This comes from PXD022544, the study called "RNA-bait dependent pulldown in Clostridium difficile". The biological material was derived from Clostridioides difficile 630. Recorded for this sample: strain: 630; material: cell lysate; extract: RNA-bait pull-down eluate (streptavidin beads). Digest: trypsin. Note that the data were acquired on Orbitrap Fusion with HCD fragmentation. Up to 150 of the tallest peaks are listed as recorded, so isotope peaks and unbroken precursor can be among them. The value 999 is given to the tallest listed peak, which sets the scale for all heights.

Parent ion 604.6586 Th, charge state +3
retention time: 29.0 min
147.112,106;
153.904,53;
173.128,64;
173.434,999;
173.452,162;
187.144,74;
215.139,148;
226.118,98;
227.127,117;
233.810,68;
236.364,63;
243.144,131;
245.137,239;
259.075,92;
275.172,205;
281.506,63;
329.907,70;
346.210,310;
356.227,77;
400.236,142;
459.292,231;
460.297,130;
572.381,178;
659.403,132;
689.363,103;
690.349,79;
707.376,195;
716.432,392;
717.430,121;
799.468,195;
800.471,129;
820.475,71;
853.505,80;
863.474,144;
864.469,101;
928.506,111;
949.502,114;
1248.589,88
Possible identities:
  NKTLYSLEM[+15.9949]GSLLAGAK, confident
Modifications: oxidation on M9 | Chemical formula: C79H134N20O26S | Monoisotopic mass: 1810.9499 Da | Mass error: +2.3 ppm | Explained intensity: 58% | Measured neutral mass: 1810.954 Da
Interpreted peaks: 147.112 is y(1) | 275.172 is y(3) | 346.210 is y(4) | 459.292 is y(5) | 572.381 is y(6) | 659.403 is y(7) | 716.432 is y(8) | 863.474 is y(9) | 243.144 is b(2) | 707.376 is b(6) | 820.475 is b(7) | 949.502 is b(8) | 799.468 is y(9)-CH4SO | 928.506 is y(10)-CH4SO | 226.118 is b(2)-NH3 | 689.363 is b(6)-H2O | 690.349 is b(6)-NH3 | 187.144 is int(TL-CO) | 215.139 is int(TL) | 460.297 is y(5) isotope | 717.430 is y(8) isotope | 800.471 is y(9)-CH4SO isotope